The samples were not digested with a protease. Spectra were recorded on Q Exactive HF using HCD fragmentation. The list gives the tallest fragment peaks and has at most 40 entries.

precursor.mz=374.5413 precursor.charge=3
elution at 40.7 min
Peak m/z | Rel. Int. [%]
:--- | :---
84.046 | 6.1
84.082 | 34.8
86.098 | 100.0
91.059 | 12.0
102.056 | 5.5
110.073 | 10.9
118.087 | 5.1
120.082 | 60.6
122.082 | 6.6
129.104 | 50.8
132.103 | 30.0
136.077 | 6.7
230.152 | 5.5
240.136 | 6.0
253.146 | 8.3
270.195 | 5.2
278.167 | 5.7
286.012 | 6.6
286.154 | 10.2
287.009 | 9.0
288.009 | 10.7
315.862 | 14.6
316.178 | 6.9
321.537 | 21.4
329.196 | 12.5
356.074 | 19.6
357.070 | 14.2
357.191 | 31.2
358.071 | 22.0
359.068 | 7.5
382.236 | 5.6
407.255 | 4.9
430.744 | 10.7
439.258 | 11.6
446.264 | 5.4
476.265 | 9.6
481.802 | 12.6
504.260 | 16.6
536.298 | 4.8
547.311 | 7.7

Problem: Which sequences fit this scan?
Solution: REAFATKGEL, confident, 99%

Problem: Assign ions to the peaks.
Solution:
132.103 → y1+
446.264 → y4+
547.311 → y5+
286.154 → b2+
357.191 → b3+
504.260 → b4+
329.196 → a3+
476.265 → a4+
230.152 → int TK
84.046 → E-H2O immonium
84.082 → K-NH3 immonium
86.098 → L/I immonium
102.056 → E immonium
120.082 → F immonium